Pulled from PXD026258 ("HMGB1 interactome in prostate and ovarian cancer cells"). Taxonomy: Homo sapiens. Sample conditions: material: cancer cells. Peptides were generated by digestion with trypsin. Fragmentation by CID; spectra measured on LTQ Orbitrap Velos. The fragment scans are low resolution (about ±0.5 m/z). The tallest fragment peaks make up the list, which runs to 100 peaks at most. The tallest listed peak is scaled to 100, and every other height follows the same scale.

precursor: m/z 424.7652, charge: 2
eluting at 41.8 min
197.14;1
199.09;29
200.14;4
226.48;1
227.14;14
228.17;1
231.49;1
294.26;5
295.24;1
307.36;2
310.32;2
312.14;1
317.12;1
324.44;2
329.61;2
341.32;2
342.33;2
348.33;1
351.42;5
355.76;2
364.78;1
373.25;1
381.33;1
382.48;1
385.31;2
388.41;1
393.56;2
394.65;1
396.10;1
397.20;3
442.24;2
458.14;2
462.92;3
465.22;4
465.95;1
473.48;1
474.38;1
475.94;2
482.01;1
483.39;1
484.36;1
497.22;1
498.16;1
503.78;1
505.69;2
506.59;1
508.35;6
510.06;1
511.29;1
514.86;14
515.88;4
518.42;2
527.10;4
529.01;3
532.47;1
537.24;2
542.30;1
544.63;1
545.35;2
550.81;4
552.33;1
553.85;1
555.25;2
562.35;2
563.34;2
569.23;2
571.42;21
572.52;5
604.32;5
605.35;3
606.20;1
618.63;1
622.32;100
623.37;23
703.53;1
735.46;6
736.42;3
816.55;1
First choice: LINTLFK, 95%
Modifications: none; Molecular formula: C41H69N9O10; Source protein: Septin-9 (SEPTIN9, Q9UHD8); Position in protein: 314-320; Observed mass: 847.516 Da; Order taken from the database: T4-L5, F6-K7
Peaks accounted for: [(622.32, "y5"), (199.09, "a2"), (623.37, "y5 13C"), (227.14, "b2"), (508.35, "y4"), (735.46, "y6"), (294.26, "y2"), (604.32, "y5-H2O"), (736.42, "y6 13C"), (555.25, "b5")]